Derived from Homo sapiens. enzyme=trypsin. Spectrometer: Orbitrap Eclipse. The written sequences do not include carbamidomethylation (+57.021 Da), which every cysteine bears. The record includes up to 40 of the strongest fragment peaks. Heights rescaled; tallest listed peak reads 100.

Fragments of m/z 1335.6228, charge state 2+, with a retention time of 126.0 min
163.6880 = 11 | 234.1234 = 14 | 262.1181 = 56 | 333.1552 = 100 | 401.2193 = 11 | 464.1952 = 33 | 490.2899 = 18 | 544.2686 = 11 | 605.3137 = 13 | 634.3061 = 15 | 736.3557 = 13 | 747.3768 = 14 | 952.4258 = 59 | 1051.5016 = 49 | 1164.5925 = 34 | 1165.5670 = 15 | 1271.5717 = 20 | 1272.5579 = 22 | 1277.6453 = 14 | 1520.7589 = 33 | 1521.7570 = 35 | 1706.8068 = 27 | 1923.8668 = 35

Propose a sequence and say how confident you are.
{"NFAMIGLGCGEGGEIIVTDMDTIEK": "almost certain"}

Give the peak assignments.
| m/z | ion |
|---|---|
| 234.1234 | a2 |
| 262.1181 | b2 |
| 333.1552 | b3 |
| 464.1952 | b4 |
| 490.2899 | y4 |
| 605.3137 | y5 |
| 634.3061 | b6 |
| 736.3557 | y6 |
| 747.3768 | b7 |
| 952.4258 | y8 |
| 1051.5016 | y9 |
| 1164.5925 | y10 |
| 1277.6453 | y11 |
| 1520.7589 | y14 |
| 1521.7570 | y14+i |
| 1706.8068 | y16 |
| 1923.8668 | y18 |

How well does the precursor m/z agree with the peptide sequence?
The theoretical value, m/z 1335.6266, yields a relative error of -2.9 ppm.

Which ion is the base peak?
The ion observed at m/z 333.1552 is b3. It represents the first 3 residues (NFA), charge 1+.

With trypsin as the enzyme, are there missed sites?
Missed sites: 0.